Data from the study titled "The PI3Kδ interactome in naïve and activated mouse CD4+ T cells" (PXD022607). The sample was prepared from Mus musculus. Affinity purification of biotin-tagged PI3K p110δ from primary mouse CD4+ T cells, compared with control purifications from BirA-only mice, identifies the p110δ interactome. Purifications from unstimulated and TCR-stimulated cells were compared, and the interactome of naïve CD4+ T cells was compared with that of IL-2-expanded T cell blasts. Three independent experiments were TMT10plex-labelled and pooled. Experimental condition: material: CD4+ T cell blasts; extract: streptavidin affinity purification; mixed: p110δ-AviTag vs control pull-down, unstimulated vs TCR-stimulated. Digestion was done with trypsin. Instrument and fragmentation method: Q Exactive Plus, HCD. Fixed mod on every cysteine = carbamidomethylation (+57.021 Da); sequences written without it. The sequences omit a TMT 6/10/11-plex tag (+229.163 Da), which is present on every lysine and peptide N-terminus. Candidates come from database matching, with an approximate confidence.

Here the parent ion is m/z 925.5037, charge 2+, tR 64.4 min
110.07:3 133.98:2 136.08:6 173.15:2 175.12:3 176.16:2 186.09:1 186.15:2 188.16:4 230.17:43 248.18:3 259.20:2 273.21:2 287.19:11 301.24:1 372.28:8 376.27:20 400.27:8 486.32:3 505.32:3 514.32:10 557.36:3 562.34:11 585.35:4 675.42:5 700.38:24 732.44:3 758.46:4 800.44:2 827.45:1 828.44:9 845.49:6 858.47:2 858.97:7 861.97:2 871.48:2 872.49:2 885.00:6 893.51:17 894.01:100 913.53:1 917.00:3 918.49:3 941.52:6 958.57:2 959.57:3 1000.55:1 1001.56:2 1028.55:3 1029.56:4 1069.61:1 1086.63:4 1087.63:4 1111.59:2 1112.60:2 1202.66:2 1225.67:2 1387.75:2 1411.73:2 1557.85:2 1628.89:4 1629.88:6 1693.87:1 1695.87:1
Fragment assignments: 376.27 = y1, 505.32 = y2, 562.34 = y3, 675.42 = y4, 287.19 = b1, 400.27 = b2, 514.32 = b3, 585.35 = b4, 700.38 = b5, 828.44 = b6, 941.52 = b7, 1028.55 = b8, 758.46 = y5-CH4SO, 845.49 = y6-CH4SO, 958.57 = y7-CH4SO, 1086.63 = y8-CH4SO, 1111.59 = b9-CH4SO, 259.20 = a1, 372.28 = a2, 486.32 = a3, 557.36 = a4, 800.44 = a6, 913.53 = a7, 1000.55 = a8, 893.51 = parent-CH4SO 2+, 917.00 = parent-NH3 2+, 230.17 = cleaved tag, 1029.56 = b8 M+1, 1087.63 = y8-CH4SO M+1, 1112.60 = b9-CH4SO M+1
Match: GLNADQLSM[+15.9949]LGEK
Certainty: 0.99
PTMs: oxidation on M9 | Calculated mass: 1849.0021 Da | Matched intensity: 55% | Protein match: Signal transducer and activator of transcription 1 (Stat1, P42225) | Position in protein: 513-525 | Species: Mus musculus | Order not shown by the fragments: none